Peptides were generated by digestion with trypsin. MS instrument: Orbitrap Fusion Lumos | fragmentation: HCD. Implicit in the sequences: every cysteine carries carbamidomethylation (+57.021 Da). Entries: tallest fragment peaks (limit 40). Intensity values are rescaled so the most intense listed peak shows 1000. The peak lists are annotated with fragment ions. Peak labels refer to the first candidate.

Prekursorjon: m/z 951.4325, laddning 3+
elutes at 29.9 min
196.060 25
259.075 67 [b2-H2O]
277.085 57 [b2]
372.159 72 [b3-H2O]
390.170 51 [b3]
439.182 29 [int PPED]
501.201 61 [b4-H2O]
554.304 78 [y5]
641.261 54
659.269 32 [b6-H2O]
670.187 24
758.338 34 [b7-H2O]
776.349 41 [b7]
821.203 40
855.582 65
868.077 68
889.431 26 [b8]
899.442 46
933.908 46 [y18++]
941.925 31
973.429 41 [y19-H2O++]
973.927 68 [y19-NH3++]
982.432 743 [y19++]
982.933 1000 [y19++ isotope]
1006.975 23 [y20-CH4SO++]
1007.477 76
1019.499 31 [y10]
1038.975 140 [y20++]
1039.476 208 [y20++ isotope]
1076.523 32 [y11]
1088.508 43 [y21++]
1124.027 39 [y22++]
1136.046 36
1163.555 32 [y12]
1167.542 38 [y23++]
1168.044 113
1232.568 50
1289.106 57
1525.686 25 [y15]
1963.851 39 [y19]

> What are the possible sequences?
EM(+15.99)LESAVLPPEDM(+15.99)SQSGPSGSHPQGPR (confident)

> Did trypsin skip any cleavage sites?
Zero missed sites.

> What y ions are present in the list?
y5, y10, y11, y12, y15, y18, y19, y20, y21, y22 and y23.